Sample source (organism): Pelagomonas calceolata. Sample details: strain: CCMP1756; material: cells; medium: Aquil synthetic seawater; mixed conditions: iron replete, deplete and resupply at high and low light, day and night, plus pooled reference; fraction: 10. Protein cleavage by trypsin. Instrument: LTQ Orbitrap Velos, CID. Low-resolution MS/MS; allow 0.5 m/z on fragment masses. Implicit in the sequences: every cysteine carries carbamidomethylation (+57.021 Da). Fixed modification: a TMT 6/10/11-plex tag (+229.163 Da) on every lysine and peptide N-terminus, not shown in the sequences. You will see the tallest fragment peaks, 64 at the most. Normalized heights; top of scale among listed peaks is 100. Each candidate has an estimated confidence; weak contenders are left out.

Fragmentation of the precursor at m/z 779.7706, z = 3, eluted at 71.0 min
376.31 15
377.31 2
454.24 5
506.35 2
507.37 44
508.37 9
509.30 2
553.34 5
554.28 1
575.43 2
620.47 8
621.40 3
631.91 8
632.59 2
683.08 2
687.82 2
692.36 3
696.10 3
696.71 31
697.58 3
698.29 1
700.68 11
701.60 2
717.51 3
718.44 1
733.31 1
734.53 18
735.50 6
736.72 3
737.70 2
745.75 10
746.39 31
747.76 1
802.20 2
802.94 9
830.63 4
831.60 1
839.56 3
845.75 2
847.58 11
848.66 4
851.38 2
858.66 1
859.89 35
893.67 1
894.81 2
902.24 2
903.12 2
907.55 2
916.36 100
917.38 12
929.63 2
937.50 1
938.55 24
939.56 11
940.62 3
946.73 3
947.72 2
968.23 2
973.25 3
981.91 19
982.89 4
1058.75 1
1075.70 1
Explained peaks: b14^2+ (916.36), y2 (507.37), b13^2+ (859.89), b10^2+ (696.71), b11^2+ (746.39), b6 (938.55), b15^2+ (981.91), y4 (734.53), y1 (376.31), y10^2+ (700.68), b6 iso1 (939.56), y5 (847.58), y2 iso1 (508.37), y3 (620.47), b9^2+ (631.91), y4 iso1 (735.50), a2 (454.24), y5 iso1 (848.66), y5-NH3 (830.63), b5 (839.56), y4-NH3 (717.51), y3 iso1 (621.40), y6 (946.73), b8^2+ (575.43), y1 iso1 (377.31), y6 iso1 (947.72), y5-NH3 iso1 (831.60), y4-NH3 iso1 (718.44)
Possible peptides:
#1 HDEIDVPNLEVLNLMK (99%)
PTMs: only the fixed ones | Theoretical neutral mass: 2336.2816 Da | Precursor error: +3.6 ppm | Share of listed intensity explained: 81% | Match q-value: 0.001 | Protein: Plectin/eS10 N-terminal domain-containing protein (PCAL00307_LOCUS22697, A0A6U1IYL3) | Protein positions: 32-47 | Residues the ladder does not order: H1-D5, P7-N8